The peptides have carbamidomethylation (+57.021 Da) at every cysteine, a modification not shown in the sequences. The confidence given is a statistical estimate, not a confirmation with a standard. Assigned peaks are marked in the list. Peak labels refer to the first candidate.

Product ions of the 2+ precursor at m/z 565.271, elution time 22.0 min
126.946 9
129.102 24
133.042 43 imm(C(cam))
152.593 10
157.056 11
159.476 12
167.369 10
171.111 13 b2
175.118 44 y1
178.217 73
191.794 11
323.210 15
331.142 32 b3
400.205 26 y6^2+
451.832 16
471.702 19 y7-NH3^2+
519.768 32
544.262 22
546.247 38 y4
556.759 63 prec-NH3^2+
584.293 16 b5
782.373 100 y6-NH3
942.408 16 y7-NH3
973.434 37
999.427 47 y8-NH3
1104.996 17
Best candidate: IGCPRPNCR
Confidence in the match: 98%
Modified residues: only the fixed ones | Elemental formula: C44H76N18O13S2 | Explained intensity: 61% | Bond coverage: 4 of 8 | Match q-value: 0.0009 | Species: Homo sapiens | Neutral mass: 1128.527 Da | Residues whose order the peaks leave open: I1-G2, P4-R5, P6-C8

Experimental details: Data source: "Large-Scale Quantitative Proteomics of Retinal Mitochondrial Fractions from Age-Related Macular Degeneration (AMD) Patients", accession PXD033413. Biological source: Homo sapiens. The sample: material: retinal pigment epithelium, organelle-enriched fraction; clinical group: early AMD (Minnesota Grading System stage 2). The protease here was trypsin. The measurements were made on Orbitrap Fusion Lumos.